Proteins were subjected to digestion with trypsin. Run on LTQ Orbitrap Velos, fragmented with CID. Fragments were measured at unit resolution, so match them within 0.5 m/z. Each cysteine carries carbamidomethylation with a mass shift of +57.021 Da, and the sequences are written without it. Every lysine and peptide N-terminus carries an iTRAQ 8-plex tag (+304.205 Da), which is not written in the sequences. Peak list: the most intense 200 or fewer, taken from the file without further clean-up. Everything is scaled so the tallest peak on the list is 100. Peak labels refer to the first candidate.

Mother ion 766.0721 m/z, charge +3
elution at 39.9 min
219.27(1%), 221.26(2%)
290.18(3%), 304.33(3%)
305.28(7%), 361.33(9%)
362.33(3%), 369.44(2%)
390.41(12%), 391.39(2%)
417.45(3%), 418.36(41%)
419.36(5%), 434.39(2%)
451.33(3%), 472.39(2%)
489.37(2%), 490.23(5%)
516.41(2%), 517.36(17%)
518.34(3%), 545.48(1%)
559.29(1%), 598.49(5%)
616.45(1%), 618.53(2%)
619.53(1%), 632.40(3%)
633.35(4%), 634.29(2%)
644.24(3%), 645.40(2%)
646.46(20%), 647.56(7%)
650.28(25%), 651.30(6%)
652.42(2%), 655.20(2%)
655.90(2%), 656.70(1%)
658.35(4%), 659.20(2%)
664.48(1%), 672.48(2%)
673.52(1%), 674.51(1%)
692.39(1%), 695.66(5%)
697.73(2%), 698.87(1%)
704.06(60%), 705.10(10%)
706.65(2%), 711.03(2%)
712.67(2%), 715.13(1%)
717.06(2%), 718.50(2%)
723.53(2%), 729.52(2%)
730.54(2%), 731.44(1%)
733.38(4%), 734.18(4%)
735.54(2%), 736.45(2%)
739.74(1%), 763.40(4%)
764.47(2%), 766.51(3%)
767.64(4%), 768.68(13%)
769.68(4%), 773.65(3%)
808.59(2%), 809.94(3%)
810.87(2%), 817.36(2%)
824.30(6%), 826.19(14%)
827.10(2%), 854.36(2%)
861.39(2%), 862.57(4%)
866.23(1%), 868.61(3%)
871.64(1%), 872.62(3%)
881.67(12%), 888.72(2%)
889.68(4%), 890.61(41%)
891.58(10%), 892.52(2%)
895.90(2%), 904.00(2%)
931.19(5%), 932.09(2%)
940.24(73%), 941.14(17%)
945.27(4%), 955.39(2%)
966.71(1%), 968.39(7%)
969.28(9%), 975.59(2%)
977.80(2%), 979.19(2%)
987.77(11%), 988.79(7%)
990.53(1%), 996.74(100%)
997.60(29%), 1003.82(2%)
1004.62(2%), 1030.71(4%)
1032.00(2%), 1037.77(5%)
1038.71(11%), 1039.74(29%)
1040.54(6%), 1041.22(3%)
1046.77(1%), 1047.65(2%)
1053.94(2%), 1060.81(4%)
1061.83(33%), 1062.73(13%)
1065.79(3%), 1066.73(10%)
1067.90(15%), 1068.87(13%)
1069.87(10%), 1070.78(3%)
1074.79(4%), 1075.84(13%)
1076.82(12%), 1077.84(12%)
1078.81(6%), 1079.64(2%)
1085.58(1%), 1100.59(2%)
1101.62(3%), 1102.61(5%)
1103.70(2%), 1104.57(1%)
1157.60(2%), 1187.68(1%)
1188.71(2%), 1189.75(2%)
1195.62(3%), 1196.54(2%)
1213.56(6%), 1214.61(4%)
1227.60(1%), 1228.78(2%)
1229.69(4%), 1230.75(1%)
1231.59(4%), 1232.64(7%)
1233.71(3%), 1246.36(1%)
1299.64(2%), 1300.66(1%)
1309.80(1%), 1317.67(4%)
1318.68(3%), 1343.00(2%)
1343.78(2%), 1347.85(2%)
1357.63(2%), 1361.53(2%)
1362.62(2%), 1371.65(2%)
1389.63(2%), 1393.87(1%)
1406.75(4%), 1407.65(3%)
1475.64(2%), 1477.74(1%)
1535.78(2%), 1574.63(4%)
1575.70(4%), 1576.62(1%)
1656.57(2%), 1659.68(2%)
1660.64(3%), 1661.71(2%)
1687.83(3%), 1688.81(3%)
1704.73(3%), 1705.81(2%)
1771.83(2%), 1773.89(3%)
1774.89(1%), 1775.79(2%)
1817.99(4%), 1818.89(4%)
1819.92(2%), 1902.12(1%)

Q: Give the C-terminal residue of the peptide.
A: Arginine, written R.

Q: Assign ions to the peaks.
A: y2 = 290.18; y3 = 361.33; y3 isotope = 362.33; a1 = 390.41; b1 = 418.36; b1 isotope = 419.36; a2 = 489.37; y4 = 490.23; b2 = 517.36; b2 isotope = 518.34; y7^2 = 598.49; b3 = 646.46; b3 isotope = 647.56; y5 = 650.28; y5 isotope = 651.30; y9^2 = 704.06; y6 = 763.40; y6 isotope = 764.47; y10^2 = 768.68; y11^2 = 826.19; a5 = 862.57; y12-H2O^2 = 881.67; y12^2 or b5 = 890.61; y13^2 = 940.24; b6 = 987.77; b6 isotope = 988.79; b13^2 = 1061.83; b7 = 1101.62; y7 = 1195.62; y7 isotope = 1196.54; y9 = 1406.75; y9 isotope = 1407.65

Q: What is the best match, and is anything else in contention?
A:
- IVEDEPNKICEADR (near certain)

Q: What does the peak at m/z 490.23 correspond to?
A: m/z 490.23: y4, the last 4 residues (EADR), charge 1+.

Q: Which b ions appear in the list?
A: b1, b2, b3, b6, b7 and b13.

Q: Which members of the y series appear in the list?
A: y2, y3, y4, y5, y6, y7, y9, y10, y11 and y13.